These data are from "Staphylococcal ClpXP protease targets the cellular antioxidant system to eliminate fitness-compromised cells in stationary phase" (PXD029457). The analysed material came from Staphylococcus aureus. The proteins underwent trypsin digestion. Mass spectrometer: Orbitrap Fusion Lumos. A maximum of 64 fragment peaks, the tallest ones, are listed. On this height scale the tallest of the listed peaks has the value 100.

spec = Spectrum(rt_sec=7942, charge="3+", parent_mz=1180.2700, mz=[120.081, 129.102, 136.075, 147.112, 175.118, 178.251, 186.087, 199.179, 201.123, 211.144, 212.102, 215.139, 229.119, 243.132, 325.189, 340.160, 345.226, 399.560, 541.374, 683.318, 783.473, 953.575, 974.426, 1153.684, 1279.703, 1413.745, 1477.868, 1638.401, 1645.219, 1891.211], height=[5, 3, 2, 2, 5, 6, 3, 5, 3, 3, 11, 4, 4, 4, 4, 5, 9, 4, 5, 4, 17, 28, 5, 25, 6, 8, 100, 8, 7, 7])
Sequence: LEEAGVDGVHFDVM[Oxidation]DGQFVPNISIGLPILDAVR [tentative]
Precursor neutral mass: 3537.788 Da
Matched peaks:
175.12 → y1
345.23 → y3
783.47 → y7
953.58 → y9
1153.68 → y11
1477.87 → y14
243.13 → b2
215.14 → a2
186.09 → internal-GQ
201.12 → internal-IS
211.14 → internal-LP
212.10 → internal-PN
229.12 → internal-LD
120.08 → imm. F